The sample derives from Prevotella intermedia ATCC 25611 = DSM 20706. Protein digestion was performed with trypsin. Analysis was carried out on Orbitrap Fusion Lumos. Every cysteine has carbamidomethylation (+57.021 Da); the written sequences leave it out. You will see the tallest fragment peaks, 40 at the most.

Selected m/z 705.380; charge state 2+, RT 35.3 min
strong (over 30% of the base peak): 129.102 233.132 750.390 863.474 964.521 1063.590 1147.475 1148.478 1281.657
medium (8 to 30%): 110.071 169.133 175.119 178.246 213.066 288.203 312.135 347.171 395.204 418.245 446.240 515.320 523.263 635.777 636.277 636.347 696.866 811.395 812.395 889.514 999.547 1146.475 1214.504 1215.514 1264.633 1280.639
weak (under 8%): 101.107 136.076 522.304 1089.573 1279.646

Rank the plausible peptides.
KW(diox)VTINISNFR 90%

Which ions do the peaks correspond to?
175.12 y1 +R, 523.26 y4 +SNF, 636.35 y5 +I, 750.39 y6 +N, 863.47 y7 +I, 964.52 y8 +T, 1063.59 y9 +V, 1281.66 y10 +W(diox), 347.17 b2 +KW(diox), 446.24 b3 +V, 1264.63 y10-NH3, 101.11 a1, 418.25 a3, 696.87 precursor-NH3^2

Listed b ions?
b2 and b3.

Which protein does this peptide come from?
Cell envelope biogenesis protein LolA (CTM58_10055, A0A2M8TQ75), residues 168 to 178; the same sequence is also encoded elsewhere (other genes: 3).

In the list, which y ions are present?
y1, y4, y5, y6, y7, y8, y9 and y10.

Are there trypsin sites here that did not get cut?
1: after K1.